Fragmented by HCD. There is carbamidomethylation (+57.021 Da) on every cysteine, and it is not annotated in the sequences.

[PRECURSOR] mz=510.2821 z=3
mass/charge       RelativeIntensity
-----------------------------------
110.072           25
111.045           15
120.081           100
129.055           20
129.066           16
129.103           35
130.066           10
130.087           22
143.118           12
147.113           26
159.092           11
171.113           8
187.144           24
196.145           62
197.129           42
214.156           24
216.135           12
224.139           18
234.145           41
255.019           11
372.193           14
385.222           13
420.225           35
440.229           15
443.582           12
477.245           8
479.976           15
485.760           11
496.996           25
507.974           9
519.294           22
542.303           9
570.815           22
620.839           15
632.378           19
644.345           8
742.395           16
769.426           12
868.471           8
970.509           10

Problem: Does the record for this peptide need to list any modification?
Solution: No modifications to list.

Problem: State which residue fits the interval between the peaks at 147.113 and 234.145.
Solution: The match is serine (S): gap 87.032, residue mass 87.032.

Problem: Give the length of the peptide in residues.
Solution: 13 amino acid residues.

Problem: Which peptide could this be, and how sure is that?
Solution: QIFGLSNHLVWSK
Confidence in the match: 0.99

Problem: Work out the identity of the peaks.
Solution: 110.072 [H immonium]; 120.081 [F immonium]; 129.103 [y(1)-H2O+]; 130.087 [y(1)-NH3+]; 143.118 [GL-CO internal]; 147.113 [y(1)+]; 159.092 [W immonium]; 171.113 [GL internal]; 214.156 [a(2)+]; 216.135 [y(2)-H2O+]; 224.139 [b(2)-H2O+]; 234.145 [y(2)+]; 372.193 [b(3)-NH3+]; 385.222 [y(6)++]; 420.225 [y(3)+]; 440.229 [b(8)-H2O++]; 477.245 [y(8)-NH3++]; 485.760 [y(8)++]; 519.294 [y(4)+]; 542.303 [y(9)++]; 570.815 [y(10)++]; 632.378 [y(5)+]; 644.345 [y(11)++]; 742.395 [b(7)-H2O+]; 970.509 [y(8)+]

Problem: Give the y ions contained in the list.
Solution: y1, y2, y3, y4, y5, y6, y8, y9, y10 and y11.

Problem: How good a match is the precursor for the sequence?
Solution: The calculated m/z comes out at 510.2805, for an error of +3.1 ppm.

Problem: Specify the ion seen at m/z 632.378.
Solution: It is y(5)+ at m/z 632.378: the last 5 residues (LVWSK), charge 1+.

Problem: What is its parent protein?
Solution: Bifunctional phosphoribosylaminoimidazole carboxylase/phosphoribosylaminoimidazole succinocarboxamide synthetase (PAICS, P22234), residues 389 to 401.